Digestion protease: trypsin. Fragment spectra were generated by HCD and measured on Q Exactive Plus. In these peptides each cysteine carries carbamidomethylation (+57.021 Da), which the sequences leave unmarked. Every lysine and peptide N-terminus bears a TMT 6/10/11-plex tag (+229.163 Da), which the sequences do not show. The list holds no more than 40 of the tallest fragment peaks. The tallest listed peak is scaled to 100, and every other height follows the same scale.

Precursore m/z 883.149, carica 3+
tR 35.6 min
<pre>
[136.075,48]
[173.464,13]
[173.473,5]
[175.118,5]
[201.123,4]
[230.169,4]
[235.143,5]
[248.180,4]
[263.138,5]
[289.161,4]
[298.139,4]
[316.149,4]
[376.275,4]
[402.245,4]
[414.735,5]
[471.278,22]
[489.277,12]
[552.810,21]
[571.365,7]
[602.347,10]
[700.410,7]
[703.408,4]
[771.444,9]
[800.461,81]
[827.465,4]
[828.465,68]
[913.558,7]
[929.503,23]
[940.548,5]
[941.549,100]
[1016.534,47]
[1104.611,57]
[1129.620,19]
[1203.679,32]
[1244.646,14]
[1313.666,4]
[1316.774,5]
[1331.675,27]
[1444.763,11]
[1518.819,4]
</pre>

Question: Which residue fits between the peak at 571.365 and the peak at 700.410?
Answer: Difference 129.045, in line with glutamate (E) (residue mass 129.043).

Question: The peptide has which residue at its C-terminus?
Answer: That is arginine (R).

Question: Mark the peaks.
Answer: 136.075 immonium Y; 175.118 y1; 201.123 internal IS; 230.169 whole tag; 235.143 internal YV-28; 263.138 internal YV; 289.161 y2; 298.139 internal ISD-18; 316.149 internal ISD; 402.245 y3; 489.277 y4; 571.365 b3; 700.410 b4; 703.408 y6; 771.444 b5; 800.461 y7; 828.465 b6; 913.558 a7; 929.503 y8; 941.549 b7; 1016.534 y9; 1104.611 b8; 1129.620 y10; 1203.679 b9; 1244.646 y11; 1313.666 y12-18; 1316.774 b10; 1331.675 y12; 1444.763 y13; 1518.819 b12

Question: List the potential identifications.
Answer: LLDEAGIYVISDLSEPTLSINR (prob. 99%)

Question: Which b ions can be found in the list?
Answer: b3, b4, b5, b6, b7, b8, b9, b10 and b12.

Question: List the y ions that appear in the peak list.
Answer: y1, y2, y3, y4, y6, y7, y8, y9, y10, y11, y12 and y13.